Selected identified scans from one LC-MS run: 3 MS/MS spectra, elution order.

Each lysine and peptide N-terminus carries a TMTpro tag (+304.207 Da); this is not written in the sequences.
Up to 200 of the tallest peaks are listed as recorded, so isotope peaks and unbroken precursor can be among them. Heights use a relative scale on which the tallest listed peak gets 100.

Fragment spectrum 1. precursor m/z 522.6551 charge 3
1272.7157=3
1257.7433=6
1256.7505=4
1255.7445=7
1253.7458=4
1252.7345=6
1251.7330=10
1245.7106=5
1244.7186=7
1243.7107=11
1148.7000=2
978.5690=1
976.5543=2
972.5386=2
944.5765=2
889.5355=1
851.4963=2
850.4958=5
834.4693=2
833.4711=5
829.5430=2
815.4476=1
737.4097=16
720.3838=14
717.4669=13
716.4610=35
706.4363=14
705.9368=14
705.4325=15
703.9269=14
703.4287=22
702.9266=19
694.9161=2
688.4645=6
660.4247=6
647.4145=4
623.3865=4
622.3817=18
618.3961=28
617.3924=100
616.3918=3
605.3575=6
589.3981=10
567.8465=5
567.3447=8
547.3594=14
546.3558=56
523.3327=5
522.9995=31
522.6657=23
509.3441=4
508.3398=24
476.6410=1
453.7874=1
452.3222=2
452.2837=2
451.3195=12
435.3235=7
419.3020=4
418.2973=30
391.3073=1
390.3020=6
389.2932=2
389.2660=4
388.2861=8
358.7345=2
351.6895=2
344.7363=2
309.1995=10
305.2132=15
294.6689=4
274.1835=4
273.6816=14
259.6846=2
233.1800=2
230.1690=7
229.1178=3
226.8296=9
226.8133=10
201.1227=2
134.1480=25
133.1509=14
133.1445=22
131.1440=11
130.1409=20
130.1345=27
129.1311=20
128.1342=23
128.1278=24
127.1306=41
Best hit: LQAVLDNGK
Confidence: near certain
Intensity explained: 66% | Order taken from the database: none
Peak labels: 127.1306 [tag reporter]; 128.1278 [tag reporter]; 128.1342 [tag reporter]; 129.1311 [tag reporter]; 130.1345 [tag reporter]; 130.1409 [tag reporter]; 131.1440 [tag reporter]; 133.1445 [tag reporter]; 133.1509 [tag reporter]; 134.1480 [tag reporter]; 201.1227 [internal LD-28]; 229.1178 [internal LD]; 305.2132 [tag ion]; 390.3020 [a1]; 391.3073 [a1 M+1]; 418.2973 [b1]; 419.3020 [b1 M+1]; 451.3195 [y1]; 452.3222 [y1 M+1]; 508.3398 [y2]; 509.3441 [y2 M+1]; 546.3558 [b2]; 547.3594 [b2 M+1]; 589.3981 [a3]; 605.3575 [y3-17]; 617.3924 [b3]; 618.3961 [b3 M+1]; 622.3817 [y3]; 623.3865 [y3 M+1]; 688.4645 [a4]; 716.4610 [b4]; 717.4669 [b4 M+1]; 720.3838 [y4-17]; 737.4097 [y4]; 829.5430 [b5]; 833.4711 [y5-17]; 834.4693 [y5-17 M+1]; 850.4958 [y5]; 851.4963 [y5 M+1]; 944.5765 [b6]

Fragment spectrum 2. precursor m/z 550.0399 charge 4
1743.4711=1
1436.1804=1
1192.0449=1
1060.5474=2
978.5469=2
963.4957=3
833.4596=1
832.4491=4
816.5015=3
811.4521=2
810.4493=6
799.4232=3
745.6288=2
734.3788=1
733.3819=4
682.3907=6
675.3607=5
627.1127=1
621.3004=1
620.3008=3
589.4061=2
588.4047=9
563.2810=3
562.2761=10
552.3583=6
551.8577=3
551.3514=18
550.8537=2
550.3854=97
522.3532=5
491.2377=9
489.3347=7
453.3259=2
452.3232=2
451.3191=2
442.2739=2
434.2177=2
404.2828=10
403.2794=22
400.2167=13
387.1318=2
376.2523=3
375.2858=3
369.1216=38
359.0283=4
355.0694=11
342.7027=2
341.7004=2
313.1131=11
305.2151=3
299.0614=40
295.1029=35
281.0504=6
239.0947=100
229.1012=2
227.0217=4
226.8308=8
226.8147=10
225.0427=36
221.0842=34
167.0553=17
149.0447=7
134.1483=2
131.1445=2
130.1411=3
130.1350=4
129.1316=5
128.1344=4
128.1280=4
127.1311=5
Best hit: VFMQPASEGTGIIAGGAMR
Confidence: very likely
Intensity explained: 11% | Order taken from the database: V1-M3, P5-A6, S7-I12, G16-R19
Peak labels: 127.1311 [tag reporter]; 128.1280 [tag reporter]; 128.1344 [tag reporter]; 129.1316 [tag reporter]; 130.1350 [tag reporter]; 130.1411 [tag reporter]; 131.1445 [tag reporter]; 134.1483 [tag reporter]; 305.2151 [tag ion]; 434.2177 [y4]; 491.2377 [y5]; 562.2761 [y6]; 563.2810 [y6 M+1]; 675.3607 [y7]; 682.3907 [b3]; 810.4493 [b4]; 811.4521 [b4 M+1]; 978.5469 [b6]

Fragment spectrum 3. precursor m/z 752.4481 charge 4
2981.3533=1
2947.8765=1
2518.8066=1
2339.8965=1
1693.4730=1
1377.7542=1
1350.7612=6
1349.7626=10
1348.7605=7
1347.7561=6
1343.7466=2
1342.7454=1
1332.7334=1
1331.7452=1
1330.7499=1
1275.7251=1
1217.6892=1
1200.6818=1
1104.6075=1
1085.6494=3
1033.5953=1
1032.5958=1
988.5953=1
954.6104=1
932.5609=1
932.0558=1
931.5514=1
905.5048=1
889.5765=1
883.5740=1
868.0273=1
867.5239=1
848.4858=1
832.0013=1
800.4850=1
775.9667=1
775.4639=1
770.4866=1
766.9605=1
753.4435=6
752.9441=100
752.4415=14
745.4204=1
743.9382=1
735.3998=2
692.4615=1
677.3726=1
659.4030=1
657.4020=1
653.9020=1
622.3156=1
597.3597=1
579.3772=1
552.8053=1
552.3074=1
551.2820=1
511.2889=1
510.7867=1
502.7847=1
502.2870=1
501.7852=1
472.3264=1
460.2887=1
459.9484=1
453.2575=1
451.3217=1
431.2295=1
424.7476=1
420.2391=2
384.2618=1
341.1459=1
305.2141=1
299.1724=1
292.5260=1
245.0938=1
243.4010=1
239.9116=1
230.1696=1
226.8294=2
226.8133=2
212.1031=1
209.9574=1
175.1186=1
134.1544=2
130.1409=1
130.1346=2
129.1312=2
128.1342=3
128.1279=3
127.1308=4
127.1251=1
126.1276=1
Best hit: AVNDGKLAATIAQLPDQIGAK
Confidence: very likely
Intensity explained: 12% | Order taken from the database: A1-K6, A8-T10, P15-Q17, G19-A20
Peak labels: 126.1276 [tag reporter]; 127.1251 [tag reporter]; 127.1308 [tag reporter]; 128.1279 [tag reporter]; 128.1342 [tag reporter]; 129.1312 [tag reporter]; 130.1346 [tag reporter]; 130.1409 [tag reporter]; 134.1544 [tag reporter]; 305.2141 [tag ion]; 451.3217 [y1]; 579.3772 [y3]; 597.3597 [b6^2]; 653.9020 [b7^2]; 692.4615 [y4]; 775.4639 [b10^2]; 775.9667 [b10^2 M+1]; 832.0013 [b11^2]; 867.5239 [b12^2]; 868.0273 [b12^2 M+1]; 931.5514 [b13^2]; 932.0558 [b13^2 M+1]; 932.5609 [b13^2 M+2]; 1032.5958 [y7]; 1033.5953 [y7 M+1]

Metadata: enzyme=trypsin. Measurements were performed with Orbitrap Fusion Lumos as the instrument.